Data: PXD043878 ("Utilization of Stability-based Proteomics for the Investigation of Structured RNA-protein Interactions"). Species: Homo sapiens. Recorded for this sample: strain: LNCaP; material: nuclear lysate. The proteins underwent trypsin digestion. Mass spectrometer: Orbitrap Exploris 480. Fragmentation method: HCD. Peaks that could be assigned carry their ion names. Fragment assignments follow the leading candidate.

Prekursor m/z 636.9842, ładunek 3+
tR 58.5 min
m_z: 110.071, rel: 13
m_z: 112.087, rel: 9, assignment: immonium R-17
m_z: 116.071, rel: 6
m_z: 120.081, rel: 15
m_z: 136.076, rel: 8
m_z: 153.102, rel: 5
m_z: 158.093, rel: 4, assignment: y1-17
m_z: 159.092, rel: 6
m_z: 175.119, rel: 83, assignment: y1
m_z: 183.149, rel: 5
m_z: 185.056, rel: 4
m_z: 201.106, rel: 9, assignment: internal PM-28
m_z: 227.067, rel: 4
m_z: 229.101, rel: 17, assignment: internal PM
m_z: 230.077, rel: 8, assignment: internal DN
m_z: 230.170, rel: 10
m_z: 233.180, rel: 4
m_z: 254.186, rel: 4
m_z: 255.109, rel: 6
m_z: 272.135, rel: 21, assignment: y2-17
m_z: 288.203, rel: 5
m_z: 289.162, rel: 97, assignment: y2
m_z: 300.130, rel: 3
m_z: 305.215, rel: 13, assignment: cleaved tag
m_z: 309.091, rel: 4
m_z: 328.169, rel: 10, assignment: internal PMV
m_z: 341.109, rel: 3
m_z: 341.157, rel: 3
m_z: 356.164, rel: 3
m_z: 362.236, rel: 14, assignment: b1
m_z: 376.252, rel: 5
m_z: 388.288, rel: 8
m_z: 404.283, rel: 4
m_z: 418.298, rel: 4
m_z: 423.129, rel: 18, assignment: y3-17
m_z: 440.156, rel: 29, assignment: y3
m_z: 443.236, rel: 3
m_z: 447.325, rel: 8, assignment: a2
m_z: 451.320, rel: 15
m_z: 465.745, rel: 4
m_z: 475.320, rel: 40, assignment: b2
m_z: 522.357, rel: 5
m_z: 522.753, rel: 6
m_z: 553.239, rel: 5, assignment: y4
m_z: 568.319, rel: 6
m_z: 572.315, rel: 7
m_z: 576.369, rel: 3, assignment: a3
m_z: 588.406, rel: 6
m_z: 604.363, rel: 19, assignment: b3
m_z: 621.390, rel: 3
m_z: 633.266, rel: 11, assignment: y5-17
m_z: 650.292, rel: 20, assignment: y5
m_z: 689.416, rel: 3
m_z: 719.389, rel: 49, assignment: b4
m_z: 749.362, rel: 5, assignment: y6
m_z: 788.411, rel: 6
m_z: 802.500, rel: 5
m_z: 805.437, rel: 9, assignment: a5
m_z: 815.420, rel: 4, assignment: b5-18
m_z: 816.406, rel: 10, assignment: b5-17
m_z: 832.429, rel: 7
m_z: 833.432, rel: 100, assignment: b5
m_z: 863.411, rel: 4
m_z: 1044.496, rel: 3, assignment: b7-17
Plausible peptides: {"[TMTpro]-GIEDNPMVVPLC[Trioxidation]NR": "90%"}
Chemical formula: C73[13C]7H134N20[15N]2O27S2 | Calculated mass: 1907.9406 Da | Matched intensity: 74% | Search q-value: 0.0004 | Protein: Valine--tRNA ligase (VARS1, P26640) | Position in protein: 652-665 | Precursor neutral mass: 1907.931 Da | Residues the ladder does not order: P6-V8